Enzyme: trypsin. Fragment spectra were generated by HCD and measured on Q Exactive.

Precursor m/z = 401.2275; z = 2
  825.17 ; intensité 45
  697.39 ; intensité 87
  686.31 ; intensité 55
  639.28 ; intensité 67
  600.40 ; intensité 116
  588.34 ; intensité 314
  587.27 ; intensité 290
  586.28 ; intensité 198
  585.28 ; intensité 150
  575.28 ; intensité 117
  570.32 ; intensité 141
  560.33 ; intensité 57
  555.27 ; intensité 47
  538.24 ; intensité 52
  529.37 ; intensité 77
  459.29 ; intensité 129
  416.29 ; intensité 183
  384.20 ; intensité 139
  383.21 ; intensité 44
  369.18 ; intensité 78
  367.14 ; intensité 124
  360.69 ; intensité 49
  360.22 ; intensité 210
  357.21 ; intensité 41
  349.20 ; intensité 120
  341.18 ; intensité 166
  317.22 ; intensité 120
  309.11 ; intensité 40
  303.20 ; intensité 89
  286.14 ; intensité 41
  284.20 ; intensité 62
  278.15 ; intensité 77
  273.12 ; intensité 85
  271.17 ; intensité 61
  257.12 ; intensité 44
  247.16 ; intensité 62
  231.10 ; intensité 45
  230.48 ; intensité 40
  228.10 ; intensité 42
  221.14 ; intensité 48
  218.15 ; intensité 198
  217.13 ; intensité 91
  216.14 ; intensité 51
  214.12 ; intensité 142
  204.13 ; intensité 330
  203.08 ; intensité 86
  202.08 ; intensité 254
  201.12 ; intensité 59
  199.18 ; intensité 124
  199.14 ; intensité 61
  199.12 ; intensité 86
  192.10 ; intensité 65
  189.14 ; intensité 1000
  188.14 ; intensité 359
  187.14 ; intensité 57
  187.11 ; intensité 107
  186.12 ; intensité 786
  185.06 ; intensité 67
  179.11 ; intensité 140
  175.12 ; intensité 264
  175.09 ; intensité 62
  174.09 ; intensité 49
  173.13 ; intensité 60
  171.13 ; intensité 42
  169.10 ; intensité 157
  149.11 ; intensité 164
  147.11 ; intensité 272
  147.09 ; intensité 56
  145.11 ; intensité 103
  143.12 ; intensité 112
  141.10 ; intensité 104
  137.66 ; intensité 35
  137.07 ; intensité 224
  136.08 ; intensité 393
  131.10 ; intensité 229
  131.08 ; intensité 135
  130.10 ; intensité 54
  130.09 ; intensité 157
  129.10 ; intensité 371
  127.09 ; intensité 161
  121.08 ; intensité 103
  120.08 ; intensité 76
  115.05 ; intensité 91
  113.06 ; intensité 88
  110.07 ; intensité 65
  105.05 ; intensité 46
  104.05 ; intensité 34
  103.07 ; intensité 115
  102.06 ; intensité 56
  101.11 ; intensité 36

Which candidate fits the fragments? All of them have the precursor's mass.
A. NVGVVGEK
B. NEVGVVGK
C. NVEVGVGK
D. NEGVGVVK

C

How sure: 99%
Fragment matches:
y1+ 147.11
y2+ 204.13
y3+ 303.20
y4+ 360.22
y5+ 459.29
y6+ 588.34
b2+ 214.12
y1-H2O+ 129.10
y1-NH3+ 130.09
y2-NH3+ 187.11
y6-H2O+ 570.32
a2+ 186.12
EVG internal 286.14
immonium K 101.11
immonium E 102.06